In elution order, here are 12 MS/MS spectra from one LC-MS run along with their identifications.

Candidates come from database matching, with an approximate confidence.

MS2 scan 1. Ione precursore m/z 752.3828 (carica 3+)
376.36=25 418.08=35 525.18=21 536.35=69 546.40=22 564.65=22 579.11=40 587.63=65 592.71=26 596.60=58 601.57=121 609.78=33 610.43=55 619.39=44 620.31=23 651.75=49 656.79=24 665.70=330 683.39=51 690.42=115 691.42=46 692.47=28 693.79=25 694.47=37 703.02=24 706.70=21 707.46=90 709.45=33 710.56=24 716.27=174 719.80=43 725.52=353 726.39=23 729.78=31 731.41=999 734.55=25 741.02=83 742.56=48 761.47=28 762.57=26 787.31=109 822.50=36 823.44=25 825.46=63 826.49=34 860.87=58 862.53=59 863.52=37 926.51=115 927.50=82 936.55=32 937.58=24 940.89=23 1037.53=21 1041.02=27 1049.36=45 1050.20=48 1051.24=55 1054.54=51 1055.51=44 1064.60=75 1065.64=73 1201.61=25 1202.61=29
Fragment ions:
y1	376.36
y2	536.35
y3	683.39
y5	825.46
y6	926.51
y7	1054.54
b3	546.40
b4	709.45
b5	822.50
b6	936.55
b7	1064.60
b8	1201.61
b8²⁺	601.57
b9²⁺	665.70
b10²⁺	716.27
b12²⁺	787.31
b5 isotope	823.44
y5 isotope	826.49
y6 isotope	927.50
b6 isotope	937.58
Candidate: [TMT6plex]-STQYLNQHQTAAM[Oxidation]C[Carbamidomethyl]K[TMT6plex]
Confidence: very strong, 99%

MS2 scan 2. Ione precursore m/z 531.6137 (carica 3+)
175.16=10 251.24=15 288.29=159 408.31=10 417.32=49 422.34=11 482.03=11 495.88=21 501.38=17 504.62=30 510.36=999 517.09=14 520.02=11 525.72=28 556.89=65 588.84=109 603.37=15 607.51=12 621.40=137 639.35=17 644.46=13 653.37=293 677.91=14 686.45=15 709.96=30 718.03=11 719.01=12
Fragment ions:
y2	288.29
y3	417.32
b6²⁺	495.88
b8²⁺	588.84
b9²⁺	653.37
b10²⁺	709.96
precursor-H2O³⁺	525.72
Candidate: [TMT6plex]-RDLTQM[Oxidation]ADELR
Confidence: very strong, 99%

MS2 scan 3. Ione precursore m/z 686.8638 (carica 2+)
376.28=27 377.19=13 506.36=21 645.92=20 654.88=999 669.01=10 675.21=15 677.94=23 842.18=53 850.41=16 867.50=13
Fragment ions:
y1	376.28
precursor-H2O²⁺	677.94
Candidate: [TMT6plex]-FESQEM[Oxidation]K[TMT6plex]
Confidence: strong, 90%

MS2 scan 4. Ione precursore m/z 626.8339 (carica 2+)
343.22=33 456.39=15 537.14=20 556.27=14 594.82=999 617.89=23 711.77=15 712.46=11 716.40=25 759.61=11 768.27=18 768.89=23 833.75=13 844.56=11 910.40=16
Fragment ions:
y4	537.14
b1	343.22
b4	716.40
b5	844.56
precursor-H2O²⁺	617.89
Candidate: [TMT6plex]-IIMEQSM[Oxidation]R
Confidence: strong, 90%

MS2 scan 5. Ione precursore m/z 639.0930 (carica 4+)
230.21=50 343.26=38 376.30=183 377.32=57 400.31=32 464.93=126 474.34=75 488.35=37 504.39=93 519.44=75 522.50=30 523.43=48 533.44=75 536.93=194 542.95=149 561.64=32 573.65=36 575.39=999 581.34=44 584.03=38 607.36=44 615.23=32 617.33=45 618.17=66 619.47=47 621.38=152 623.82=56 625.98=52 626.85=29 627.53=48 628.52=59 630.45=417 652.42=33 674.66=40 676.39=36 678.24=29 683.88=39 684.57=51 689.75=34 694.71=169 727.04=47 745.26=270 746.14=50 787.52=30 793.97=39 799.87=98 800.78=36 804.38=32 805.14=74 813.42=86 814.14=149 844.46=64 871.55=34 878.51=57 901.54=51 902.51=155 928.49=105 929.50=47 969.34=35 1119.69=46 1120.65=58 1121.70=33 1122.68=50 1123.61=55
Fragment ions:
y1	376.30
y2	504.39
y10²⁺	694.71
y11²⁺	745.26
y12³⁺	542.95
b2	488.35
b3	575.39
b4	676.39
b5	813.42
b6	928.49
b6²⁺	464.93
y1 isotope	377.32
b6 isotope	929.50
Candidate: [TMT6plex]-EESTHDHTIERPAFGIQK[TMT6plex]
Confidence: very strong, 99%

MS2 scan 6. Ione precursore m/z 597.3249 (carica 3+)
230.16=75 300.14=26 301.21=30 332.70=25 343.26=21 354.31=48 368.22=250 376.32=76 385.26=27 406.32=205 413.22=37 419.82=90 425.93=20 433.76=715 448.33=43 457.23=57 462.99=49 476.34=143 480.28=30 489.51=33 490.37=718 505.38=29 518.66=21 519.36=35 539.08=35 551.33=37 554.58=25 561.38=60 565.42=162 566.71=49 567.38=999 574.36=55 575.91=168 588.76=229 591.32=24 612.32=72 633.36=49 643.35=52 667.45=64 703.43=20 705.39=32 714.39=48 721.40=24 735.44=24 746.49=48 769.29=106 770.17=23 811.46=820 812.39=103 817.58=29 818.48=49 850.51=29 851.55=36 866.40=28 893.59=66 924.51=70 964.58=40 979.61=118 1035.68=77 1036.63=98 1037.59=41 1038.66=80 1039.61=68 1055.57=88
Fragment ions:
y5	457.23
y7	643.35
y8	714.39
y9	811.46
y9²⁺	406.32
y10	924.51
y11	1055.57
y13²⁺	612.32
b3	567.38
b5	735.44
b5²⁺	368.22
b6²⁺	433.76
b7	979.61
b7²⁺	490.37
b9²⁺	574.36
b11²⁺	667.45
b9-H2O²⁺	565.42
y9 isotope	812.39
Candidate: [TMT6plex]-SLHPAMLPAADGAGPR
Confidence: very strong, 99%

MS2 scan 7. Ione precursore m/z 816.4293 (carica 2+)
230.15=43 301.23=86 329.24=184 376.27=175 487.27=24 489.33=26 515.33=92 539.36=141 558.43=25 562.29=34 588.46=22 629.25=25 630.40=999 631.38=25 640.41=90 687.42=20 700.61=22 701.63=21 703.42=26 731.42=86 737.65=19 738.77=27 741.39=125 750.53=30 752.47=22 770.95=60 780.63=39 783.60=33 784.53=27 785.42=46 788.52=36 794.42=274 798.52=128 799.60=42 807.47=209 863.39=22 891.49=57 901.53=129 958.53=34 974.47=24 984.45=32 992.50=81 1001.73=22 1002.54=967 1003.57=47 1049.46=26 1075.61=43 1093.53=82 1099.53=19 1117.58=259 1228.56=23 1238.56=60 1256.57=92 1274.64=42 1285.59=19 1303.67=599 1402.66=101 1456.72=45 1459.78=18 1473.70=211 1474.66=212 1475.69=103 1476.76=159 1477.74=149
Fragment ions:
y1	376.27
y2	539.36
y3	640.41
y4	741.39
y5	901.53
y6	1002.54
y7	1117.58
y8	1303.67
b1	329.24
b2	515.33
b3	630.40
b4	731.42
b5	891.49
b6	992.50
b7	1093.53
b8	1256.57
y6-H2O	984.45
y7-H2O	1099.53
y8-H2O	1285.59
b6-H2O	974.47
b7-H2O	1075.61
b8-H2O	1238.56
a1	301.23
a2	487.27
a4	703.42
a5	863.39
a8	1228.56
precursor-H2O²⁺	807.47
b3 isotope	631.38
y6 isotope	1003.57
Candidate: [TMT6plex]-VWDTC[Carbamidomethyl]TTYK[TMT6plex]
Confidence: very strong, 99%

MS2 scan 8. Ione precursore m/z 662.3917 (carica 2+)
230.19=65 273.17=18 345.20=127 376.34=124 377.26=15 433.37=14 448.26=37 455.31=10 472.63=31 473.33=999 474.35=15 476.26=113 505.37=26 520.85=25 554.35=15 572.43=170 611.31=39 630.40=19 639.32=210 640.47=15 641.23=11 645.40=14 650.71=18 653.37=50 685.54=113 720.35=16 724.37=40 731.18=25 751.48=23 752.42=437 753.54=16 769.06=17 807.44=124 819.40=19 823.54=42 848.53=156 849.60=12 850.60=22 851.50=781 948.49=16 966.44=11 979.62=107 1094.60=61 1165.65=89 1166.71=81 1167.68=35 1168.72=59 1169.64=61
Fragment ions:
y1	376.34
y2	473.33
y3	572.43
y4	685.54
y5	848.53
y6	979.62
b1	345.20
b2	476.26
b3	639.32
b4	752.42
b5	851.50
b6	948.49
a2	448.26
a3	611.31
a4	724.37
a5	823.54
precursor-H2O²⁺	653.37
y1 isotope	377.26
y2 isotope	474.35
b3 isotope	640.47
b4 isotope	753.54
y5 isotope	849.60
Candidate: [TMT6plex]-DMYLVPK[TMT6plex]
Confidence: very strong, 99%

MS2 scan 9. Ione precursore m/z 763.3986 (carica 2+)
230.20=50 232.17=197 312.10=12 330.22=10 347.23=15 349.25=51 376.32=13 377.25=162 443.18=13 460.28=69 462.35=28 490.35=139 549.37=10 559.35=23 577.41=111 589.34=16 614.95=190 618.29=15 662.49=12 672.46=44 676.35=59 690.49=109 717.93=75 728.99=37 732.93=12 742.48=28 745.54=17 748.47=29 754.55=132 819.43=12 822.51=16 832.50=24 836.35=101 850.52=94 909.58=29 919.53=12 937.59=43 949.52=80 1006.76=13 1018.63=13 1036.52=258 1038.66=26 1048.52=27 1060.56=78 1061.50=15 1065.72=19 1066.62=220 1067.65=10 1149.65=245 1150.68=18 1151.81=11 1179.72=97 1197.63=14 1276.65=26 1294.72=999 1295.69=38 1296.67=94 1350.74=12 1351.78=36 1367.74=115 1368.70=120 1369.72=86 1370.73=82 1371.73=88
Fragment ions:
y2	232.17
y3	347.23
y4	460.28
y6	676.35
y7	836.35
y8	949.52
y9	1036.52
y10	1149.65
b1	377.25
b2	490.35
b3	577.41
b4	690.49
b5	850.52
b6	937.59
b7	1066.62
b8	1179.72
b9	1294.72
b10	1351.78
b3-H2O	559.35
b4-H2O	672.46
b5-H2O	832.50
b6-H2O	919.53
b7-H2O	1048.52
b9-H2O	1276.65
a1	349.25
a2	462.35
a3	549.37
a6	909.58
a7	1038.66
precursor-H2O²⁺	754.55
b7 isotope	1067.65
y10 isotope	1150.68
b9 isotope	1295.69
Candidate: [TMT6plex]-FLSLC[Carbamidomethyl]SELDGR
Confidence: very strong, 99%

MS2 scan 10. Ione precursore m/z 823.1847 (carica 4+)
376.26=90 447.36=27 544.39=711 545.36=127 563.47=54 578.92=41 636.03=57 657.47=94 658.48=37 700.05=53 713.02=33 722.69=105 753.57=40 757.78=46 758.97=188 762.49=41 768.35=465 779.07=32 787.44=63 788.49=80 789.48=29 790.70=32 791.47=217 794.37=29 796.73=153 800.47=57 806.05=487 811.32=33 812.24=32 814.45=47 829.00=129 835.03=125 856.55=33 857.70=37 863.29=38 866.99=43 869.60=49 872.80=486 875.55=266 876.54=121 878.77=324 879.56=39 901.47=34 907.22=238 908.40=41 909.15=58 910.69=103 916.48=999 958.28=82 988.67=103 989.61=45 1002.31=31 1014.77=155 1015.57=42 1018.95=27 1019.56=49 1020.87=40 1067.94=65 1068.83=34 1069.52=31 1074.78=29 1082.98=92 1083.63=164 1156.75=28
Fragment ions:
y1	376.26
y2	447.36
y3	544.39
y4	657.47
y5	788.49
y6	875.55
y7	988.67
b5	856.55
b6	1019.56
b7	1156.75
b13²⁺	958.28
b14²⁺	1014.77
b15²⁺	1082.98
b15³⁺	722.69
b16³⁺	768.35
b17³⁺	806.05
b19³⁺	878.77
b20³⁺	916.48
b11-H2O²⁺ or b18³⁺	835.03
y3 isotope	545.36
y4 isotope	658.48
y5 isotope	789.48
y6 isotope	876.54
y7 isotope	989.61
Candidate: [TMT6plex]-AWLQQYHNQC[Carbamidomethyl]QEVLHHISMIPAK[TMT6plex]
Confidence: very strong, 99%

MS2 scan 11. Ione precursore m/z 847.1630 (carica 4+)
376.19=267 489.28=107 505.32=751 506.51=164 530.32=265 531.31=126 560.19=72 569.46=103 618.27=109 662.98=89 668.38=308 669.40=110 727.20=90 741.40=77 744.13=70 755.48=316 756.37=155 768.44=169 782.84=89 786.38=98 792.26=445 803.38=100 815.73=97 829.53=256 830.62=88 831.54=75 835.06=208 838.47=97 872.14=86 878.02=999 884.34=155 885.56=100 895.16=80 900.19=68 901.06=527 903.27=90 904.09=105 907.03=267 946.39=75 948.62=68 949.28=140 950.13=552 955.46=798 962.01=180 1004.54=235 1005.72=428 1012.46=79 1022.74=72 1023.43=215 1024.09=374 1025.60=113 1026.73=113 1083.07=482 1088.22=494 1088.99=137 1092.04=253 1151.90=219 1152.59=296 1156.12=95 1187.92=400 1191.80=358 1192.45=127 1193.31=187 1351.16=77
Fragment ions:
y1	376.19
y2	505.32
y3	668.38
y4	755.48
y5	884.34
y6	1012.46
b15²⁺	950.13
b16²⁺	1023.43
b17²⁺	1088.22
b19²⁺	1187.92
y2 isotope	506.51
y3 isotope	669.40
y4 isotope	756.37
Candidate: [TMT6plex]-YSETATAIAYEQHGFFEQAQESYEK[TMT6plex]
Confidence: strong, 90%

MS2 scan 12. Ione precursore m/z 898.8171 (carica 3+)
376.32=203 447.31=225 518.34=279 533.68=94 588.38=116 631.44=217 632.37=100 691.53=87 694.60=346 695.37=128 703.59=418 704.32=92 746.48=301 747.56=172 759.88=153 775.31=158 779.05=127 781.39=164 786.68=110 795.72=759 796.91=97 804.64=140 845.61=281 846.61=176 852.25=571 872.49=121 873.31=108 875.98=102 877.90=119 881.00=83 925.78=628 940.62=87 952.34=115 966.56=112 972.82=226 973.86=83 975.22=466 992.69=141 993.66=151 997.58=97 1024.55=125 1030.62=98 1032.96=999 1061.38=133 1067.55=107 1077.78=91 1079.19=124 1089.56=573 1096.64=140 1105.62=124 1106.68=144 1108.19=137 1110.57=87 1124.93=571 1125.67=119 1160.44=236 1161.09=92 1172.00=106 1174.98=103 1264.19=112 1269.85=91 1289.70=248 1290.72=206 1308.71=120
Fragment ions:
y1	376.32
y2	447.31
y3	518.34
y4	631.44
y5	746.48
y6	845.61
y7	992.69
y8	1105.62
b3	588.38
b10²⁺	694.60
b12²⁺	795.72
b13²⁺	852.25
b14²⁺	925.78
b15²⁺	975.22
b16²⁺	1032.96
b18²⁺	1124.93
b19²⁺	1160.44
y4 isotope	632.37
y5 isotope	747.56
y6 isotope	846.61
Candidate: [TMT6plex]-RSDSQIIENDSDLFVDLAAK[TMT6plex]
Confidence: very strong, 99%

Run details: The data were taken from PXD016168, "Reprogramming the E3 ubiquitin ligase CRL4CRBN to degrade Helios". The sample under study is from Homo sapiens. The study develops small-molecule molecular glues that reprogram the CRL4-CRBN E3 ligase to degrade the Treg transcription factor Helios. Global proteomics in Jurkat cells treated with DMSO (triplicate) or 1 µM of compound ALV1 or ALV2 for 4 hours assesses degradation selectivity, with all conditions multiplexed in one TMT 11-plex pool analysed as 24 fractions. Experimental condition: run type: fraction series; strain: Jurkat; material: cells; health: T-cell acute lymphoblastic leukemia cell line; time: 4 hours; tmt channels: vehicle (DMSO) x3, ALV1 1 µM, ALV2 1 µM; fraction: 9. enzyme=trypsin. Spectra were recorded on Orbitrap Fusion Lumos using CID fragmentation. Low-resolution MS/MS; allow 0.5 m/z on fragment masses.